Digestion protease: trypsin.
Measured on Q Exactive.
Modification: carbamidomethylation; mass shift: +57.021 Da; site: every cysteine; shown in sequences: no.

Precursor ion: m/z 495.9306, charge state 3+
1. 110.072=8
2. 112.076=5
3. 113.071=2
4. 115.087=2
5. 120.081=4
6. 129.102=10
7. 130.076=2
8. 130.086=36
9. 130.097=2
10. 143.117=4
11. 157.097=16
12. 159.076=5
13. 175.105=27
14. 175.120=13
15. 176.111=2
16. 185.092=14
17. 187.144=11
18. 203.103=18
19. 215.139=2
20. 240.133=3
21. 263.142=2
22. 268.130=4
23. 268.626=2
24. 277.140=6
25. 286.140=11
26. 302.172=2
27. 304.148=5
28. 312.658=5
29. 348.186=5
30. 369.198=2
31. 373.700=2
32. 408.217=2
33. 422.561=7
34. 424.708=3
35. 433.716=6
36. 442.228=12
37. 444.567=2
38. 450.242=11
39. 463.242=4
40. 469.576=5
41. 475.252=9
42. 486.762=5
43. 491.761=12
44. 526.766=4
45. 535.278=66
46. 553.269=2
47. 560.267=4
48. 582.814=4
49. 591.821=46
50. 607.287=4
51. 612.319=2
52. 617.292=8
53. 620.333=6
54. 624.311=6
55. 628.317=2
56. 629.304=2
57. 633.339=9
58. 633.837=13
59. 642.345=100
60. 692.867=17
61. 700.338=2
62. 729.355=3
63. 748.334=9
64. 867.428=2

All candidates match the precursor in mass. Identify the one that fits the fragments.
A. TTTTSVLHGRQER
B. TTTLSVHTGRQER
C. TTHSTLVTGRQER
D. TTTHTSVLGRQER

B

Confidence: near certain
Matched peaks:
| m/z | ion |
|---|---|
| 642.345 | y11++ |
| 535.278 | y9++ |
| 591.821 | b11++ |
| 175.105 | a2 |
| 203.103 | b2 |
| 692.867 | y12++ |
| 185.092 | b2-H2O |
| 633.837 | y11-NH3++ |
| 175.120 | y1 |
| 491.761 | y8++ |
| 442.228 | y7++ |
| 286.140 | b3-H2O |
| 187.144 | TL-CO internal |
| 633.339 | y11-H2O++ |
| 110.072 | imm H |
| 433.716 | y7-NH3++ |
| 159.076 | TG internal |
| 304.148 | b3 |
| 526.766 | y9-NH3++ |
| 582.814 | b11-H2O++ |
| 729.355 | y6-NH3 |
| 215.139 | TL internal |
| 373.700 | y6++ |
| 628.317 | y5-NH3 |
| 302.172 | TLS internal |